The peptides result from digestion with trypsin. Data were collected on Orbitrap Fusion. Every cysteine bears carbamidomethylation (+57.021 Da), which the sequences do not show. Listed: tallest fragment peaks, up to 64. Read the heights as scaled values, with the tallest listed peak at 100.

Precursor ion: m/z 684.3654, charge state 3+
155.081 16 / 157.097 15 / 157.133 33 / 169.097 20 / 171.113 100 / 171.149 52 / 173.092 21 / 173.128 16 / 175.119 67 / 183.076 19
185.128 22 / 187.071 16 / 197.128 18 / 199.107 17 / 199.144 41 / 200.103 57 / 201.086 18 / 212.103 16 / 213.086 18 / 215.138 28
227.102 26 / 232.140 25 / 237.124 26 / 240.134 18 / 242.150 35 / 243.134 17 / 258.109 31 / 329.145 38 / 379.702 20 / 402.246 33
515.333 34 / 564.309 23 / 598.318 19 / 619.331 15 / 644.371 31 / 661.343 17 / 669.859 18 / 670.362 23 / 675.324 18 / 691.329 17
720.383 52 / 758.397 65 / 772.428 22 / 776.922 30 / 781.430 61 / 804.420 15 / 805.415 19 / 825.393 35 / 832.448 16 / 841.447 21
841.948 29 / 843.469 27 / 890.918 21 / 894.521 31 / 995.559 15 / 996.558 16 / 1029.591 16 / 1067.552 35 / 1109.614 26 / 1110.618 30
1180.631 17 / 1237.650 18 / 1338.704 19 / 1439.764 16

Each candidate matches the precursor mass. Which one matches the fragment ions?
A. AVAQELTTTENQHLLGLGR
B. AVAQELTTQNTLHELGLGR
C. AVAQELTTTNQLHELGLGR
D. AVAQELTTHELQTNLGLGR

Final answer: B, AVAQELTTQNTLHELGLGR.

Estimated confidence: firm
Ion assignments: 175.119 y_1, 232.140 y_2, 402.246 y_4, 515.333 y_5, 644.371 y_6, 781.430 y_7, 894.521 y_8, 995.559 y_9, 1109.614 y_10, 1237.650 y_11, 619.331 y_11 2+, 1338.704 y_12, 669.859 y_12 2+, 1439.764 y_13, 720.383 y_13 2+, 776.922 y_14 2+, 841.447 y_15 2+, 171.113 b_2, 242.150 b_3, 661.343 y_12-NH3 2+, 832.448 y_15-H2O 2+, 329.145 int(AQE), 670.362 y_12 2+ M+1, 841.948 y_15 2+ M+1, 996.558 y_9 M+1, 1110.618 y_10 M+1